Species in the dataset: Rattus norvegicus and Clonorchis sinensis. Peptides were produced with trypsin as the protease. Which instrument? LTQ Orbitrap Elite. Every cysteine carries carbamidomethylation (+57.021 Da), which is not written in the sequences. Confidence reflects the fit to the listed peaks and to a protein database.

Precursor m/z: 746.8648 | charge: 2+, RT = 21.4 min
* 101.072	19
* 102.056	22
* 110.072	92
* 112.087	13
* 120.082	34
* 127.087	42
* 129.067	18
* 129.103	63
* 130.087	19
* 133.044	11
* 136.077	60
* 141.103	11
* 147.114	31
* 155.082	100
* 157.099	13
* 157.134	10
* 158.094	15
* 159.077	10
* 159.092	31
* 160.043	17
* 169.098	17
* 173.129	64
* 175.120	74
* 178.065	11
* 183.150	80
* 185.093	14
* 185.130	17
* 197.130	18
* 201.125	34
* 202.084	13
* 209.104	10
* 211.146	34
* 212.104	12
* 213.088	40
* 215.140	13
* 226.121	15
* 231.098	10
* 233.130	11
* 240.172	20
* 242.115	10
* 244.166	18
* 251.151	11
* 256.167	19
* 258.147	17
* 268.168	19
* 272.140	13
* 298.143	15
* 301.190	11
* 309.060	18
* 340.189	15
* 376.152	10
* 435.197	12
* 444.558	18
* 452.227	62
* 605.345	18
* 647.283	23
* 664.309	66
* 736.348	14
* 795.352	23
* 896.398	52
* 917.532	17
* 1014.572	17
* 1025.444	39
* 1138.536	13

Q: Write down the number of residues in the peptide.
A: Residues: 13.

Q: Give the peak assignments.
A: 175.120 [y1] | 664.309 [y5] | 173.129 [a2] | 452.227 [y3] | 136.077 [imm. Y] | 896.398 [y7] | 1025.444 [y8] | 201.125 [b2] | 647.283 [y5-NH3] | 795.352 [y6] | 102.056 [imm. E] | 268.168 [int. LGP] | 258.147 [b3] | 158.094 [y1-NH3] | 340.189 [int. PIE] | 112.087 [imm. R-NH3] | 1138.536 [y9] | 272.140 [y2-NH3] | 435.197 [y3-NH3] | 376.152 [int. PDY]

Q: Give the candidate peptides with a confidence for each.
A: SLGPIETMPDYNR
Chance of being right: 99%